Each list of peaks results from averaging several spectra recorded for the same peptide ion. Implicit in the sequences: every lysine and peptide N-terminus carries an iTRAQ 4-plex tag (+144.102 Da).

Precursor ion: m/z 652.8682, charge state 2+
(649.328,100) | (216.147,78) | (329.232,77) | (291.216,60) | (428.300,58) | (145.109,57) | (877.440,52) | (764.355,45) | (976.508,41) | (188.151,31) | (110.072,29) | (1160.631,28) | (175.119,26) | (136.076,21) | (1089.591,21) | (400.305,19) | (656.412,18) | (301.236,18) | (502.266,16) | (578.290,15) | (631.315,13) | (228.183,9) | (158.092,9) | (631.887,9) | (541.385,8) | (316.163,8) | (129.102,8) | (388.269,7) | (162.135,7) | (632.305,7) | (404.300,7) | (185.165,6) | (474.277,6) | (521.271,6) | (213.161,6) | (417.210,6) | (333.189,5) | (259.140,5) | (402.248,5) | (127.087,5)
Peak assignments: 175.119 is y1 +R, 333.189 is y3 +GT, 521.271 is y5 +ST, 578.290 is y6 +G, 649.328 is y7 +A, 764.355 is y8 +D, 877.440 is y9 +I, 976.508 is y10 +V, 1089.591 is y11 +I, 216.147 is b1 +A, 329.232 is b2 +I, 428.300 is b3 +V, 541.385 is b4 +I, 656.412 is b5 +D, 158.092 is y1-NH3, 259.140 is y2-NH3, 316.163 is y3-NH3, 417.210 is y4-NH3, 631.315 is y7-H2O, 632.305 is y7-NH3, 188.151 is a1, 301.236 is a2, 400.305 is a3, 185.165 is internal-IV-CO, 213.161 is internal-IV, 145.109 is whole tag
Candidates:
1. AIVIDAGSTGTR: 99%
Modified residues: only the fixed ones
Calculated mass: 1303.7218 Da
Backbone bonds with an ion: 9 of 11
Residues whose order the peaks leave open: S8-T9, G10-T11

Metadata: Organism(s): Plasmodium falciparum. MS/MS fragmentation: HCD.